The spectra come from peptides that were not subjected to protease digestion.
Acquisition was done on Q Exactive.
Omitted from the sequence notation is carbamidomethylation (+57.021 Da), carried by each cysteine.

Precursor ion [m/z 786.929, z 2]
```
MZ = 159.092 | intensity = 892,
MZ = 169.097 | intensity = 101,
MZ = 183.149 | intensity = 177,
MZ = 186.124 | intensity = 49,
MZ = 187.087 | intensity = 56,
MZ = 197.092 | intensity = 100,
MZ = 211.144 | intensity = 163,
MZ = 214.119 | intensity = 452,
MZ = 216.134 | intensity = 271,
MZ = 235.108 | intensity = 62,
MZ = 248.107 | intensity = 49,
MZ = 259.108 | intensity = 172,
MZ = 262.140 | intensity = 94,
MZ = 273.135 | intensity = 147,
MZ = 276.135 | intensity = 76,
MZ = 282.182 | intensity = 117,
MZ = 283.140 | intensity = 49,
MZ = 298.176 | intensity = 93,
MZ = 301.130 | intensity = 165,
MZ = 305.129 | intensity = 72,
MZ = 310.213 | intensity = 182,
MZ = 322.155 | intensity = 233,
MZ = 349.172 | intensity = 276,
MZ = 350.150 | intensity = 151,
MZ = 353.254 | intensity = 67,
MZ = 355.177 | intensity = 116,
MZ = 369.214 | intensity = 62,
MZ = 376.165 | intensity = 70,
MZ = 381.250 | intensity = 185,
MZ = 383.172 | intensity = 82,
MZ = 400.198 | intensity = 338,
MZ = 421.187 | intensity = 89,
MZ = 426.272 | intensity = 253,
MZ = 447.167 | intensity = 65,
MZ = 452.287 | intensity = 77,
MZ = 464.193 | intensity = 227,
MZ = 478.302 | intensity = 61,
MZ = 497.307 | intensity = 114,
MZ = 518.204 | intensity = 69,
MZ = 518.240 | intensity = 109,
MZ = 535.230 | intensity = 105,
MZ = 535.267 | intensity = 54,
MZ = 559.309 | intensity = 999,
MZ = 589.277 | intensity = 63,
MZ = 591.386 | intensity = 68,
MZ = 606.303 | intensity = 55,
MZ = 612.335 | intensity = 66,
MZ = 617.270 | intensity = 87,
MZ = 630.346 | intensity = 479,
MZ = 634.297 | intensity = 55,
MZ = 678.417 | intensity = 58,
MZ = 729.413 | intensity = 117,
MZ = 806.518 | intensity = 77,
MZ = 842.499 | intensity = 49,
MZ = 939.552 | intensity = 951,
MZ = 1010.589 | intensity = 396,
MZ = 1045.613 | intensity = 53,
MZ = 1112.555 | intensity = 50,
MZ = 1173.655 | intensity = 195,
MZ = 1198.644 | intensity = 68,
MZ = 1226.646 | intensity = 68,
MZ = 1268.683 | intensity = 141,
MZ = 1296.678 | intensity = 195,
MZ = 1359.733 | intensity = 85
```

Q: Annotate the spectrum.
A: y2 262.140 | y3 349.172 | y5 559.309 | y6 630.346 | y7 729.413 | y8 842.499 | y9 939.552 | y10 1010.589 | y11 1173.655 | y12 1359.733 | b2 214.119 | b3 400.198 | b5 634.297 | y6-H2O 612.335 | b2-NH3 197.092 | b3-NH3 383.172 | b5-NH3 617.270 | a2 186.124 | a5 606.303 | int(AP) 169.097 | int(PL-CO) 183.149 | int(PL) 211.144 | int(SK) 216.134 | int(YA) 235.108 | int(NW-CO) 273.135 | int(APL) 282.182 | int(PIS) 298.176 | int(NW) 301.130 | int(PLV) 310.213 | int(WY-CO) 322.155 | int(WY) 350.150 | int(APIS) 369.214 | int(APLV) 381.250 | int(WYA) 421.187 | int(PISK) 426.272 | int(NWY) 464.193 | int(PLVAP) 478.302 | int(WYAP) 518.240 | int(NWYA) 535.230 | int(PLVAPI) 591.386 | Imm-W 159.092

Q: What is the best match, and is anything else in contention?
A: VNWYAPLVAPISKD (prob. 0.99)

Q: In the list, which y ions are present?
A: y2, y3, y5, y6, y7, y8, y9, y10, y11 and y12.